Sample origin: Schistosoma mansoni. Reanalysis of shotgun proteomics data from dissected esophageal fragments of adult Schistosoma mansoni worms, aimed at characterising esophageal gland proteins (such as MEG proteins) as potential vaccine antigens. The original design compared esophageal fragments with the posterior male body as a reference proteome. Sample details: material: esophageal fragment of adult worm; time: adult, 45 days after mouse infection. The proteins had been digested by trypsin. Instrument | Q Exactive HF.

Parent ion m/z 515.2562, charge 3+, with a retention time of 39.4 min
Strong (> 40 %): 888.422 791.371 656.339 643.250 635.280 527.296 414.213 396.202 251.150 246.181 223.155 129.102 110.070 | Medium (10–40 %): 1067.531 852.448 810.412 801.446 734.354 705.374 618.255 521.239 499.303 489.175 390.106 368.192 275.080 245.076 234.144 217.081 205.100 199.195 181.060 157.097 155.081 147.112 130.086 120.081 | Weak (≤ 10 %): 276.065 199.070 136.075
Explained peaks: 110.070 is imm(H); 129.102 is y(1)-H2O+; 130.086 is y(1)-NH3+; 136.075 is imm(Y); 147.112 is y(1)+; 155.081 is internal PG; 157.097 is internal GV; 223.155 is a(2)+; 246.181 is y(2)+; 251.150 is b(2)+; 275.080 is internal NC[Carbamidomethyl]; 276.065 is internal C[Carbamidomethyl]D; 368.192 is b(6)-H2O++; 390.106 is internal NC[Carbamidomethyl]D; 396.202 is b(3)-H2O+; 414.213 is b(3)+; 489.175 is internal VNC[Carbamidomethyl]D; 499.303 is a(4)+; 521.239 is y(4)+; 527.296 is b(4)+; 618.255 is y(5)-NH3+; 635.280 is y(5)+; 643.250 is internal PGVNC[Carbamidomethyl]D; 656.339 is b(5)+; 734.354 is y(6)+; 791.371 is y(7)+; 810.412 is b(7)+; 888.422 is y(8)+
Best hit: HIYLEPGVNC[Carbamidomethyl]DVK
ID confidence: secure
PTMs: carbamidomethylation on C10
Molecular formula: C68H106N18O21S
Calculated mass: 1542.7501 Da
Precursor error: -2.1 ppm
Matched intensity: 86%
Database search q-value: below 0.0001